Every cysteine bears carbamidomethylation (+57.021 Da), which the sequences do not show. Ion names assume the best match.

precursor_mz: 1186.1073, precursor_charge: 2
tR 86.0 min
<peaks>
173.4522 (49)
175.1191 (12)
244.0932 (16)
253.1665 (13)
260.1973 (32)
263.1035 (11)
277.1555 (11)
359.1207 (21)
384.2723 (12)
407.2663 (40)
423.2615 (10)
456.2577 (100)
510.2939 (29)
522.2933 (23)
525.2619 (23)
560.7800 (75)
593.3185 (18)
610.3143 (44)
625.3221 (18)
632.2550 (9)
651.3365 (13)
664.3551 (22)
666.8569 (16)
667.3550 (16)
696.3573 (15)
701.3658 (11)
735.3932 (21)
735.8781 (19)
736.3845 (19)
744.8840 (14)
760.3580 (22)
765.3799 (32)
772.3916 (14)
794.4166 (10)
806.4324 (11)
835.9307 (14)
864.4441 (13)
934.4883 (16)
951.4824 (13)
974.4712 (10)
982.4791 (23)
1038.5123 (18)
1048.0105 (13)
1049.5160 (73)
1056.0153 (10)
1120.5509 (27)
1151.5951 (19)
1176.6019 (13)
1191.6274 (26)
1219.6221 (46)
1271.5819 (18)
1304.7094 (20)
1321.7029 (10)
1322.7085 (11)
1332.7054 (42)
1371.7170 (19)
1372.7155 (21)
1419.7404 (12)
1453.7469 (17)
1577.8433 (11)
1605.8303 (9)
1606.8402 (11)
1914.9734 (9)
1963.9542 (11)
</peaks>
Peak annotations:
456.26 b4
560.78 b11++
1049.52 b10
1219.62 b12
610.31 b12++
1332.71 b13
407.27 y3
260.20 y2
765.38 y6
1120.55 b11
1191.63 a12
522.29 y4
982.48 b19++
664.36 b6
735.39 b7
359.12 NED internal
1304.71 a13
1151.60 y10
1038.51 y9
593.32 b5
667.36 b13++ 13C
244.09 QD internal
666.86 b13++
934.49 b9
744.88 b15-H2O++
951.48 y8
253.17 b2-NH3
651.34 y5
864.44 y7
1176.60 p-H2O++
1419.74 b14
1606.84 b16 13C
1577.84 a16
806.43 b8
1322.71 y12 13C
1963.95 b19
701.37 b14-H2O++
263.10 DF internal
1056.02 b20++
1321.70 y12
794.42 b16-H2O++
1605.83 b16
1914.97 y18
Candidates, best first:
1) LRADHAAAQDAVLSSVNEDFLK with an M+1 precursor	90%
Mods: none
Monoisotopic mass: 2369.1975 Da
Matched intensity: 73%
Backbone bonds with an ion: 17 of 21
Measured neutral mass: 2370.200 Da (M+1 peak)
Residues the ladder does not order: L1-D4, L21-K22

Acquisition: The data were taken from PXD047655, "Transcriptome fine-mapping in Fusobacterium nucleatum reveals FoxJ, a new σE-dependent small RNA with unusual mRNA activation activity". Source species: Fusobacterium nucleatum subsp. nucleatum ATCC 23726. Sample details: strain: ATCC 23726; material: cells; genome: NZ_CP028109.1. Digestion was done with trypsin. Spectra were acquired by HCD fragmentation; the instrument was Orbitrap Fusion.